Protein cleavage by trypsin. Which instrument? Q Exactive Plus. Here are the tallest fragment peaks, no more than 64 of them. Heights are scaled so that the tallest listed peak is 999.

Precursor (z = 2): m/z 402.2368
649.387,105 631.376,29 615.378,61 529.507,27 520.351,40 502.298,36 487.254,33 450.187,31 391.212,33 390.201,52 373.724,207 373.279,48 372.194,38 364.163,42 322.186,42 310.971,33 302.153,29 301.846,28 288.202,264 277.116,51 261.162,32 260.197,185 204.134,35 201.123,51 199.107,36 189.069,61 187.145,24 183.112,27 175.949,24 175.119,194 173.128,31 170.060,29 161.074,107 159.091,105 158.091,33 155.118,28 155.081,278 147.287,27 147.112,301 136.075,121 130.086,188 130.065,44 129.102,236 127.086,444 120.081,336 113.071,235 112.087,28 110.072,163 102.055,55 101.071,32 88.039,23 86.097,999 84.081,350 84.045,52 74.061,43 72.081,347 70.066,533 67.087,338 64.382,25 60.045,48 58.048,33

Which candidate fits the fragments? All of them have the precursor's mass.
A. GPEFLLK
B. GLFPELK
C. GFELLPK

Candidate A.

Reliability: 99%
Ion assignments: 86.097 is immonium L/I | 70.066 is immonium P | 127.086 is a2 | 84.081 is immonium K-NH3 | 120.081 is immonium F | 147.112 is y1 | 155.081 is b2 | 129.102 is y1-H2O | 373.724 is y6++ | 130.086 is y1-NH3 | 260.197 is y2 | 649.387 is y5 | 102.055 is immonium E | 390.201 is int. EFL | 84.045 is immonium E-H2O | 277.116 is int. EF | 373.279 is y3 | 520.351 is y4 | 372.194 is int. EFL-H2O | 487.254 is int. PEFL | 631.376 is y5-H2O